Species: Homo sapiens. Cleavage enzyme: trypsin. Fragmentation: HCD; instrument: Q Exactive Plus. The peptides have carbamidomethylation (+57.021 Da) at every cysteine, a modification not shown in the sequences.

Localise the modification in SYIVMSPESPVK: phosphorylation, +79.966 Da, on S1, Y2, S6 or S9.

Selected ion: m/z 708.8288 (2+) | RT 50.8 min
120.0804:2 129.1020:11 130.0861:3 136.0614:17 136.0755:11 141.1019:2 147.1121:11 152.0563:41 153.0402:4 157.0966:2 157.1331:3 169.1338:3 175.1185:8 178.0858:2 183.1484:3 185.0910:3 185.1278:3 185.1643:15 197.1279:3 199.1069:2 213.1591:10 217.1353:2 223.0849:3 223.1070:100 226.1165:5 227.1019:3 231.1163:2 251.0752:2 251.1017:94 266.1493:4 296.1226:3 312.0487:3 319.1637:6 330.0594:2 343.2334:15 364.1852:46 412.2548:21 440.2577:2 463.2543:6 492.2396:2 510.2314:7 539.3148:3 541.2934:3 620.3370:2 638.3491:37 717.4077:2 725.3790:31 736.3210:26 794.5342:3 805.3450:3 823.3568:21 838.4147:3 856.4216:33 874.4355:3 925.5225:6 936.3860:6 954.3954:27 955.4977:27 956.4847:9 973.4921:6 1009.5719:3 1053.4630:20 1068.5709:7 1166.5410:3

Answer: S9 (SYIVMSPES(+79.97)PVK). With the modification on S9 there is a fit to y4 at 510.2314 and y6 at 736.3210; with it on S6 there is not. The fragment evidence, b2 at 251.1017, b3 at 364.1852 and y8 at 954.3954, agrees with S9 but not with Y2. What is seen for b2 at 251.1017, b3 at 364.1852 and y8 at 954.3954 fits S9 and does not fit S1.

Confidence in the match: confident, 99%
Fragment ions:
m/z 129.1020: y1-H2O
m/z 130.0861: y1-NH3
m/z 136.0755: immonium Y
m/z 147.1121: y1
m/z 157.0966: internal-SP-CO
m/z 169.1338: internal-PV-CO
m/z 185.0910: internal-SP
m/z 185.1643: internal-IV-CO
m/z 197.1279: internal-PV
m/z 199.1069: internal-PE-CO
m/z 213.1591: internal-IV
m/z 223.1070: a2
m/z 227.1019: internal-PE
m/z 231.1163: internal-VM
m/z 251.1017: b2
m/z 343.2334: y3
m/z 364.1852: b3
m/z 412.2548: y4-H3PO4
m/z 463.2543: b4
m/z 510.2314: y4
m/z 541.2934: y5-H3PO4
m/z 638.3491: y6-H3PO4
m/z 725.3790: y7-H3PO4
m/z 736.3210: y6
m/z 805.3450: y7-H2O
m/z 823.3568: y7
m/z 856.4216: y8-H3PO4
m/z 936.3860: y8-H2O
m/z 954.3954: y8
m/z 1053.4630: y9
m/z 1068.5709: y10-H3PO4
m/z 1166.5410: y10